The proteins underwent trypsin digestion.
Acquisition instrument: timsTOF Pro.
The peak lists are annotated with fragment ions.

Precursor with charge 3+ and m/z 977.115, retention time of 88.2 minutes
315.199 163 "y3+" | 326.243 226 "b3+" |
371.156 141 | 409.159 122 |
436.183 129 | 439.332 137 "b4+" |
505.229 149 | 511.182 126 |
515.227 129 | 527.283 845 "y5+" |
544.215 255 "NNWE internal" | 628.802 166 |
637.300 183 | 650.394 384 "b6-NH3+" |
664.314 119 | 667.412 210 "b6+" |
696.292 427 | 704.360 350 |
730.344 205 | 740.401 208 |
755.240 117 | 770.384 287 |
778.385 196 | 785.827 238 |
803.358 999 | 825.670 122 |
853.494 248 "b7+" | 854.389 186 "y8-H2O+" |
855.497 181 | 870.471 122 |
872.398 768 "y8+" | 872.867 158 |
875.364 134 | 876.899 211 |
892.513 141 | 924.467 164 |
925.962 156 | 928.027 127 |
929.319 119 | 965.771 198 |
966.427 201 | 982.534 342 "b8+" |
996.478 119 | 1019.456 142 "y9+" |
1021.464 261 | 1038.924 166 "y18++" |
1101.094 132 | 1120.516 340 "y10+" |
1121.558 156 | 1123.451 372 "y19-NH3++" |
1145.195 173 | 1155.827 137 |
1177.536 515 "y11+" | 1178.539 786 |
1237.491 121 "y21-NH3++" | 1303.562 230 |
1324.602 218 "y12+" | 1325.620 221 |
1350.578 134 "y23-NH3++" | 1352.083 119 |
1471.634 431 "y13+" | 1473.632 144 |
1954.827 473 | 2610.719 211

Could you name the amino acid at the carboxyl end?
It is lysine (K).

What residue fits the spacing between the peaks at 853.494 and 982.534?
A residue mass of 129.043, that of glutamate (E), matches the observed gap of 129.040.

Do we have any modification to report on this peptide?
Yes, the peptide bears carbamidomethylation on C10 and oxidation on M13.

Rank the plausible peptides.
- VIILNNWEMC(+57.02)ANM(+15.99)FGTFEDTPDPAK	0.90
- VIILNNWEM(+15.99)C(+57.02)ANMFGTFEDTPDPAK	0.10

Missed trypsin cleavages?
Missed cleavages: none.